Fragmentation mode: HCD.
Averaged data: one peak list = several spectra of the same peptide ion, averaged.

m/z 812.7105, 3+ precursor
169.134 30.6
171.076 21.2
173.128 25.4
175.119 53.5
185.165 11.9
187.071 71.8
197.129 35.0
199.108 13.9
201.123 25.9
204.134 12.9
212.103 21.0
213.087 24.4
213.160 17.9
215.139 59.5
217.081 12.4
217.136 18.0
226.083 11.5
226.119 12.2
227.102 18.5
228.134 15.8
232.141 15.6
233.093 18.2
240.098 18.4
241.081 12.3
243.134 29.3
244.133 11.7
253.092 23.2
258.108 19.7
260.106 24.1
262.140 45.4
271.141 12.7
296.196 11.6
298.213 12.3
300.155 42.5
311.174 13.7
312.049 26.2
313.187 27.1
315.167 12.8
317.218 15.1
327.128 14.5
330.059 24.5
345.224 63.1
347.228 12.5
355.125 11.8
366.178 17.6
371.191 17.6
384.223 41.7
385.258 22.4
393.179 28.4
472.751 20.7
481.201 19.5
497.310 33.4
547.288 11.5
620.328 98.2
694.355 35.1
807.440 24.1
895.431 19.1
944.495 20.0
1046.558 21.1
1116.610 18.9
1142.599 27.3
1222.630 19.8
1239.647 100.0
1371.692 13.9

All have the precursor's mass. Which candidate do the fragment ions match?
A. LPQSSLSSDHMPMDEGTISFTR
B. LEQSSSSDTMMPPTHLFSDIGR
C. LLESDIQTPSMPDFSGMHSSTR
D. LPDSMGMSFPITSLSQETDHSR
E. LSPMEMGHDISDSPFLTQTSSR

LEQSSSSDTMMPPTHLFSDIGR, option B.

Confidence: near certain, 99%
Annotated peaks:
175.119	y1
215.139	a2
232.141	y2
243.134	b2
345.224	y3
371.191	b3
472.751	y8(2+)
547.288	y5
620.328	y11(2+)
694.355	y6
807.440	y7
944.495	y8
1142.599	y10
1222.630	y11-NH3
1239.647	y11